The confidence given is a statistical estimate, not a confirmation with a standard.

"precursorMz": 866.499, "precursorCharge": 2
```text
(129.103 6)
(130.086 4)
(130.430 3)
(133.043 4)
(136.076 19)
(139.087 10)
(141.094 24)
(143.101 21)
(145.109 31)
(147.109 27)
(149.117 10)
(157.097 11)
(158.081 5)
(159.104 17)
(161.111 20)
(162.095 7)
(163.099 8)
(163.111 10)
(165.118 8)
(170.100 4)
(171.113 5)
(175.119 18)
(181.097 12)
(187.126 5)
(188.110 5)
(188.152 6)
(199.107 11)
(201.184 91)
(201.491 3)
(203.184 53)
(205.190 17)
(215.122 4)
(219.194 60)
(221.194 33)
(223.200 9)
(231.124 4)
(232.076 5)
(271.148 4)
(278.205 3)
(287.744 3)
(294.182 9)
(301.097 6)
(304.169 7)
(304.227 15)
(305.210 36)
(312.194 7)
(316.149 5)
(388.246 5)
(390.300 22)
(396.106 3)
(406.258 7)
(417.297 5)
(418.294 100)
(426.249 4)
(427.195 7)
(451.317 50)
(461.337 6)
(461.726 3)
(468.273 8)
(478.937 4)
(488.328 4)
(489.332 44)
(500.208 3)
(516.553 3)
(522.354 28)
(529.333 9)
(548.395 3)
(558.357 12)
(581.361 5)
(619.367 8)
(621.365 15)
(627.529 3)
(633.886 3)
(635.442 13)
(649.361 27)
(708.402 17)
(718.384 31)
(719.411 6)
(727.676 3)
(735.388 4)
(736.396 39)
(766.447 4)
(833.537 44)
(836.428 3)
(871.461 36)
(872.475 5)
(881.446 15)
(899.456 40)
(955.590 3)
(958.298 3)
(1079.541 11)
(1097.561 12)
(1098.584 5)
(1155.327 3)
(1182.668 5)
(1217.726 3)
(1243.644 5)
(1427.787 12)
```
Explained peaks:
m/z 451.317: y1 +K(itraq8)
m/z 522.354: y2 +A
m/z 635.442: y3 +L
m/z 833.537: y5 +PT
m/z 418.294: b1 +(itraq8)-L
m/z 489.332: b2 +A
m/z 649.361: b3 +C(cam)
m/z 736.396: b4 +S
m/z 899.456: b5 +Y
m/z 1097.561: b7 +PT
m/z 718.384: b4-H2O
m/z 881.446: b5-H2O
m/z 1079.541: b7-H2O
m/z 390.300: a1
m/z 461.337: a2
m/z 621.365: a3
m/z 708.402: a4
m/z 871.461: a5
m/z 133.043: Imm-C(cam)
m/z 136.076: Imm-Y
m/z 305.210: tag ion
Best candidate: (itraq8)-LAC(cam)SYPTLAK(itraq8) (confidence 0.99)
Modified residues: an iTRAQ 8-plex tag on the N-terminus, carbamidomethylation on C3 and an iTRAQ 8-plex tag on K10
Chemical formula: C64[13C]14H130N18[15N]2O21S
Monoisotopic mass: 1730.9851 Da
Intensity explained: 44%
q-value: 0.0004
Protein's organism: Phaeodactylum tricornutum
Measured neutral mass: 1730.983 Da
Residues the ladder does not order: P6-T7

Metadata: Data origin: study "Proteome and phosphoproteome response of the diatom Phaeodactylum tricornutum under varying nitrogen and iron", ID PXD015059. The material is from Phaeodactylum tricornutum. Sample details: material: cells. Protease used: trypsin. Instrument for these spectra: LTQ Orbitrap Velos.